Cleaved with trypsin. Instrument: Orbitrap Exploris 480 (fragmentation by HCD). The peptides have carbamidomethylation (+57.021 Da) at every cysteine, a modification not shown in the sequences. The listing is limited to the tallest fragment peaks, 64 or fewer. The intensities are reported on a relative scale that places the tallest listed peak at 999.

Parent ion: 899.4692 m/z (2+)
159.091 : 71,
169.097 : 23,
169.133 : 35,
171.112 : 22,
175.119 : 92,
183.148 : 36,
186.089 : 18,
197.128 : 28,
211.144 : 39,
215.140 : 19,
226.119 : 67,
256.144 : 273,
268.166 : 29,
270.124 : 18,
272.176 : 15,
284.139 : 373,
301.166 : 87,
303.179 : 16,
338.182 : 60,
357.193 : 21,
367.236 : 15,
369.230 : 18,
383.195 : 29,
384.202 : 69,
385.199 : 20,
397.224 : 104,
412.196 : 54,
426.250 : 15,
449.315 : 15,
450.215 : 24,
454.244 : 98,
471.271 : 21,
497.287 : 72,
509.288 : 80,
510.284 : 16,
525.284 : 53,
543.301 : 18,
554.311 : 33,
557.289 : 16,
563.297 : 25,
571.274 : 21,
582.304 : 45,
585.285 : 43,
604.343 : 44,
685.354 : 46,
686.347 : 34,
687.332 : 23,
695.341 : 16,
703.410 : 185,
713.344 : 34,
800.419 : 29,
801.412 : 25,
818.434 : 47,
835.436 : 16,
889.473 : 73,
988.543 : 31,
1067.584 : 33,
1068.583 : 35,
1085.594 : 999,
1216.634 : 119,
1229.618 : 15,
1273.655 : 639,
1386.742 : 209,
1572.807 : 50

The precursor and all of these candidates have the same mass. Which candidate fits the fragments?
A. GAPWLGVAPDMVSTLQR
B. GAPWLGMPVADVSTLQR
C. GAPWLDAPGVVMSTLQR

It's B: GAPWLGMPVADVSTLQR. Matched b and y ions stand at 13 for A, 19 for B and 10 for C.

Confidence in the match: 99%
Peak labels: [(1085.594, "y10"), (1273.655, "y12"), (284.139, "int PW"), (256.144, "int PW-CO"), (1386.742, "y13"), (703.410, "y6"), (1216.634, "y11"), (397.224, "int PWL"), (454.244, "int PWLG"), (175.119, "y1"), (889.473, "y8"), (497.287, "a5"), (159.091, "imm(W)"), (384.202, "a4"), (226.119, "b3"), (412.196, "b4"), (525.284, "b5"), (1572.807, "y14"), (818.434, "y7"), (685.354, "a7"), (582.304, "b6"), (604.343, "y5"), (585.285, "int PWLGM"), (1068.583, "y10-H2O 13C"), (169.133, "int PV-CO"), (713.344, "b7"), (554.311, "a6"), (1067.584, "y10-H2O"), (988.543, "y9"), (383.195, "int PVAD"), (800.419, "y7-H2O"), (268.166, "int PVA"), (197.128, "int PV"), (801.412, "y7-NH3"), (169.097, "int AP"), (171.112, "int LG"), (357.193, "int WLG"), (215.140, "int TL"), (543.301, "y10^2"), (303.179, "y2"), (835.436, "y15^2")]